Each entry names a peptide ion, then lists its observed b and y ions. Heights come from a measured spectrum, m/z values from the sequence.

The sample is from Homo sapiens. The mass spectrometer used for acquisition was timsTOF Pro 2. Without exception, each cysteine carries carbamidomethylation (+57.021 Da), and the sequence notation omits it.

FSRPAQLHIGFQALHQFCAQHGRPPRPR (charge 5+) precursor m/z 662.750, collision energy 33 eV
272.172	68	y2
469.254	79	b8^2
525.326	48	y4
525.796	74	b9^2
550.813	97	y9^2
559.299	19	b5
622.378	46	y5
627.841	45	b11^2
666.347	56	y11^2
687.357	13	b6
691.870	49	b12^2
727.389	72	b13^2
739.881	75	y12^2
783.931	20	b14^2
800.441	100	b7
803.910	38	y13^2
835.501	18	y7
852.460	39	b15^2
872.440	23	y14^2
937.500	43	b8
1107.606	5	b10
1254.674	44	b11
1382.733	16	b12

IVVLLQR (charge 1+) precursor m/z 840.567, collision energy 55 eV
213.160	74	b2
303.178	64	y2
312.228	100	b3
416.262	85	y3
425.312	81	b4
529.346	40	y4
538.396	48	b5
628.414	23	y5
666.455	88	b6
727.482	47	y6

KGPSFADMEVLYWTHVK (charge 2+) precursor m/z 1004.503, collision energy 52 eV
370.208	55	b4
484.288	54	y4
588.314	54	b6
670.367	65	y5
703.341	100	b7
833.430	50	y6
834.381	55	b8
946.515	68	y7
1045.583	37	y8
1062.492	30	b10
1174.625	34	y9
1175.577	48	b11
1305.666	58	y10
1338.640	30	b12
1420.693	35	y11
1491.730	79	y12
1524.719	68	b13

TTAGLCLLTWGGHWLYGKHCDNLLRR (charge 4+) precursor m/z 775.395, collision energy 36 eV
274.140	67	b3
444.245	100	b5
634.836	100	y10^2
716.367	41	y11^2
830.444	48	b8
865.949	42	y13^2
934.478	88	y14^2
962.989	46	y15^2
991.500	61	y16^2
1008.512	57	b18^2
1084.540	53	y17^2
1135.063	63	y18^2
1191.605	42	y19^2

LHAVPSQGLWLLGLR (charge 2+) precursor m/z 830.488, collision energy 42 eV
251.150	31	b2
322.187	100	b3
421.256	92	b4
458.309	42	y4
518.309	62	b5
733.399	41	b7
757.472	32	y6
870.556	13	y7
927.577	28	y8
1055.636	33	y9
1142.668	5	y10
1239.721	55	y11
1338.789	11	y12
1409.826	5	y13

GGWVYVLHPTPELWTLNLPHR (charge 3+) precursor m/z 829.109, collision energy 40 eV
400.198	38	b4
409.231	30	y3
518.788	42	y8^2
522.315	33	y4
563.261	25	b5
575.330	23	y9^2
636.358	9	y5
639.851	47	y10^2
662.330	39	b6
668.838	43	b12^2
688.378	24	y11^2
725.380	18	b13^2
749.442	4	y6
775.414	25	b7
850.489	20	y7
912.473	25	b8
912.499	47	y15^2
925.485	100	b16^2
962.034	27	y16^2
1009.525	27	b9
1036.569	34	y8
1043.565	25	y17^2
1093.099	19	y18^2
1110.573	28	b10
1149.653	10	y9
1207.626	45	b11
1278.695	27	y10
1336.668	19	b12
1449.753	18	b13
1573.849	23	y13

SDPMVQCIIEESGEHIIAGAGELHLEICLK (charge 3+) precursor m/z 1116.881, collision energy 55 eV
420.228	24	y3
431.159	40	b4
530.228	21	b5
658.286	33	b6
662.354	13	y5
775.438	28	y6
887.488	33	y16^2
1024.036	100	y19^2
1153.078	38	y21^2
1154.624	23	y9
1209.620	56	y22^2
1266.162	37	y23^2
1346.178	52	y24^2
1410.207	40	y25^2
1410.741	62	y13
1459.741	34	y26^2
1523.825	47	y14
1631.301	5	y29^2

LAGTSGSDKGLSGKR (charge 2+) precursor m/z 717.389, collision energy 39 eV
343.198	39	b4
430.230	39	b5
487.251	60	b6
574.283	60	b7
617.373	33	y6
689.310	54	b8
745.468	31	y7
860.495	100	y8
947.527	26	y9
987.511	39	b11
1004.548	87	y10
1074.543	22	b12
1091.580	59	y11
1192.628	35	y12
1249.650	19	y13
1320.687	22	y14

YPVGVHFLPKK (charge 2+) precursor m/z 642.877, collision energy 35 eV
261.123	37	b2
275.208	38	y2
360.192	48	b3
372.261	70	y3
417.213	86	b4
485.345	49	y4
516.282	56	b5
632.413	52	y5
653.341	39	b6
769.472	53	y6
800.409	96	b7
868.540	33	y7
913.493	52	b8
925.562	100	y8
1010.546	56	b9
1024.630	34	y9
1121.683	15	y10

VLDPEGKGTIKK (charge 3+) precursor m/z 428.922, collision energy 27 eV
366.242	54	y7^2
479.290	59	y9^2
536.803	57	y10^2
593.346	66	y11^2
611.304	23	b6
674.456	100	y6
731.477	37	y7
796.420	11	b8
860.520	51	y8
957.573	9	y9

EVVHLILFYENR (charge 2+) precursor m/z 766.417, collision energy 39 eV
465.246	76	b4
578.330	100	b5
581.268	52	y4
691.414	70	b6
728.336	64	y5
841.420	77	y6
951.566	38	b8
954.504	80	y7
1067.588	84	y8
1204.647	17	y9
1243.672	58	b10
1303.716	20	y10

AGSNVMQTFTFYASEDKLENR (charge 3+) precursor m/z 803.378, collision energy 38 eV
266.148	24	y4^2
330.141	19	b4
418.204	23	y3
429.209	45	b5
560.250	23	b6
612.796	35	y10^2
659.383	31	y5
686.331	38	y11^2
688.308	28	b7
736.854	48	y12^2
774.410	21	y6
810.389	46	y13^2
860.912	71	y14^2
903.453	47	y7
924.942	84	y15^2
936.424	11	b9
990.462	100	y16^2
990.485	88	y8
995.964	25	b18^2
1039.996	48	y17^2
1060.486	27	b19^2
1061.522	53	y9
1097.018	25	y18^2
1169.044	20	y20^2
1184.541	23	b11
1224.585	22	y10
1472.702	24	y12
1619.770	22	y13

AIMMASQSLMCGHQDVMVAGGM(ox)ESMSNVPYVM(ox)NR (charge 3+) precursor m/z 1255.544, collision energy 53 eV
316.169	85	b3
447.209	68	b4
518.247	69	b5
605.279	58	b6
733.337	50	b7
795.382	79	y6
820.369	30	b8
831.349	40	b15^2
880.883	63	b16^2
933.453	74	b9
946.403	100	b17^2
1224.524	60	b11
1226.566	80	y10
1270.032	77	b24^2
1624.192	54	y29^2

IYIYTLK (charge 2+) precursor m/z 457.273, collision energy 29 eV
277.155	35	b2
361.245	41	y3
390.239	31	b3
524.308	52	y4
553.302	35	b4
637.392	65	y5
654.350	47	b5
800.455	100	y6